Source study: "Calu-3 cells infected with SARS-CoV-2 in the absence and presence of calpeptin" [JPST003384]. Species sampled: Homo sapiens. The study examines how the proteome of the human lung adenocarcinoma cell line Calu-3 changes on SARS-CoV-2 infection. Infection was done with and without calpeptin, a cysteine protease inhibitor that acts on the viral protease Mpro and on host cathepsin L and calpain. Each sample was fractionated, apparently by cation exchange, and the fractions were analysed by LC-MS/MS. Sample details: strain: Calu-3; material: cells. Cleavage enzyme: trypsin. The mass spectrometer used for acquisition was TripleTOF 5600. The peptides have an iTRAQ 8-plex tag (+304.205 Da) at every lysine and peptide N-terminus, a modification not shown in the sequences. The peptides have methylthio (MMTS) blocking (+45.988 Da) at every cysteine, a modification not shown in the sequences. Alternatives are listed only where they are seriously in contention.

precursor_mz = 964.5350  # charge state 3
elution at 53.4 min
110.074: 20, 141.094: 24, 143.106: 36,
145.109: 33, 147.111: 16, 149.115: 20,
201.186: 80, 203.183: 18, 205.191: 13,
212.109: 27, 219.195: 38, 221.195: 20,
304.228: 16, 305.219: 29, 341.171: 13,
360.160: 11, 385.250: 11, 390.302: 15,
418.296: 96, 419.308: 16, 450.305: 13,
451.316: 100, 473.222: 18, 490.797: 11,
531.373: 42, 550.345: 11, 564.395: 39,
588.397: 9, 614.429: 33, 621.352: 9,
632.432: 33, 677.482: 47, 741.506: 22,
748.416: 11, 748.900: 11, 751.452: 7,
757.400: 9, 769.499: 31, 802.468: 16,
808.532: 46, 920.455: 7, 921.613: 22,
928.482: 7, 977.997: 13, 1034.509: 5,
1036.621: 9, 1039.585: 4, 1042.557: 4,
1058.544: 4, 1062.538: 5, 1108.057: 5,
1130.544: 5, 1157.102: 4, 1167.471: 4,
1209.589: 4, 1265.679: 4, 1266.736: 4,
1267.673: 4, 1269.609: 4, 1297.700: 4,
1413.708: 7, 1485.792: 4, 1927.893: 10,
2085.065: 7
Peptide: IITHPNFNGNTLDNDIMLIK
Match probability: 99%
Modified residues: only the fixed ones
Molecular formula: C115[13C]14H211N33[15N]2O37S
Monoisotopic mass: 2890.5836 Da
Precursor mass error: -0.2 ppm
Bonds covered: 13 of 19
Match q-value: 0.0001
From protein: Trypsin (P00761)
Location: 78-97
Organism: Sus scrofa
Residues the ladder does not order: P5-N6, F7-N8, G9-T11, L12-N14
Peak annotations: 110.074 H immonium; 360.160 int DIM; 385.250 b4^2; 390.302 a1; 418.296 b1; 451.316 y1; 490.797 b6^2; 531.373 b2; 564.395 y2; 614.429 b3-18; 621.352 b8^2; 632.432 b3; 677.482 y3; 748.416 b11-18^2; 748.900 b11-17^2; 757.400 b11^2; 769.499 b4; 808.532 y4; 921.613 y5; 928.482 b14^2; 1036.621 y6; 1042.557 b16^2; 1108.057 b17^2